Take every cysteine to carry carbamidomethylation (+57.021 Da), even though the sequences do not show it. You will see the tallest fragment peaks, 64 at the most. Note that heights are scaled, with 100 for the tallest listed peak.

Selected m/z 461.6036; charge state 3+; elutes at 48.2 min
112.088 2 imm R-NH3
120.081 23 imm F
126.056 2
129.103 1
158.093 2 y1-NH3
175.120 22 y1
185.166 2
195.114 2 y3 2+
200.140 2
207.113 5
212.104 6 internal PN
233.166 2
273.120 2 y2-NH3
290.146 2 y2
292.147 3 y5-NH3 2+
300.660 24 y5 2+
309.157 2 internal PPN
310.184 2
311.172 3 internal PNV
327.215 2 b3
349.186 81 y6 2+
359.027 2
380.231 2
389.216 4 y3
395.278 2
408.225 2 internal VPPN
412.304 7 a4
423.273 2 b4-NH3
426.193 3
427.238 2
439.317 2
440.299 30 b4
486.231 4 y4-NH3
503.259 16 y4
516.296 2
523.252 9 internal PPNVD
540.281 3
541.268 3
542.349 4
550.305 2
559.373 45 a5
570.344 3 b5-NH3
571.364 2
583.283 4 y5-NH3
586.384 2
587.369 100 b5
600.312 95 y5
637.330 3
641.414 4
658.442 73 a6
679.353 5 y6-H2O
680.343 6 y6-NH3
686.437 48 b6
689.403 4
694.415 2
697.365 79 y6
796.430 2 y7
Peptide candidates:
  RGLLFVPPNVDR (prob. 99%)
Modified residues: none
Molecular formula: C63H103N19O16
Bonds covered: 9 of 11
Species: Homo sapiens
Order taken from the database: R1-L3

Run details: Species: Homo sapiens. Fragmentation type: HCD.